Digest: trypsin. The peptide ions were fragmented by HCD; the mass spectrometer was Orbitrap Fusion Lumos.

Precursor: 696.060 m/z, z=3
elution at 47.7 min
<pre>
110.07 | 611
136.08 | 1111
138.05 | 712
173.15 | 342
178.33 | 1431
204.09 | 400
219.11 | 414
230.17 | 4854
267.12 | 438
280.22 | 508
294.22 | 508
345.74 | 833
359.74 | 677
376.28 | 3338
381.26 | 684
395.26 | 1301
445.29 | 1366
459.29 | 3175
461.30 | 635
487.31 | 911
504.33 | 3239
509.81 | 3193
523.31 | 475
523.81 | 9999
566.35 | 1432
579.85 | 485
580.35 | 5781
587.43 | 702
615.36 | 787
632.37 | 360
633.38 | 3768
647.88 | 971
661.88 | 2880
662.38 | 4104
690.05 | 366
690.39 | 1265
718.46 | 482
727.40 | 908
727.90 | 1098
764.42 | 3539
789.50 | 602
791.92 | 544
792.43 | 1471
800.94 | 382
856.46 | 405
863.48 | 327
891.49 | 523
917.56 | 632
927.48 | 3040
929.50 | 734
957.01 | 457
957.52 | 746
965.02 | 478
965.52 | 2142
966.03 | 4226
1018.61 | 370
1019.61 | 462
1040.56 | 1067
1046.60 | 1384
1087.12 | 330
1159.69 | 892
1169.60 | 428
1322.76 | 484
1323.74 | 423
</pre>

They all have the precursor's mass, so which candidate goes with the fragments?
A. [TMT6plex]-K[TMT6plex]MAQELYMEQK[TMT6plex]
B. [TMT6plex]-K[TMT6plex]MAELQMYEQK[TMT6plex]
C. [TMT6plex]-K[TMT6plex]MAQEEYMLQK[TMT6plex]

A, sequence [TMT6plex]-K[TMT6plex]MAQELYMEQK[TMT6plex].

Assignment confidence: 0.99
Marked peaks: 376.28: y_1; 504.33: y_2; 633.38: y_3; 764.42: y_4; 927.48: y_5; 1040.56: y_6; 1169.60: y_7; 587.43: b_1; 294.22: b_1++; 718.46: b_2; 359.74: b_2++; 789.50: b_3; 395.26: b_3++; 917.56: b_4; 459.29: b_4++; 1046.60: b_5; 523.81: b_5++; 1159.69: b_6; 580.35: b_6++; 1322.76: b_7; 661.88: b_7++; 727.40: b_8++; 791.92: b_9++; 487.31: y_2-NH3; 615.36: y_3-H2O; 1018.61: a_5; 690.05: precursor-H2O+++; 690.39: precursor-NH3+++; 136.08: imm. Y; 230.17: cleaved tag; 662.38: b_7++ isotope; 727.90: b_8++ isotope; 1019.61: a_5 isotope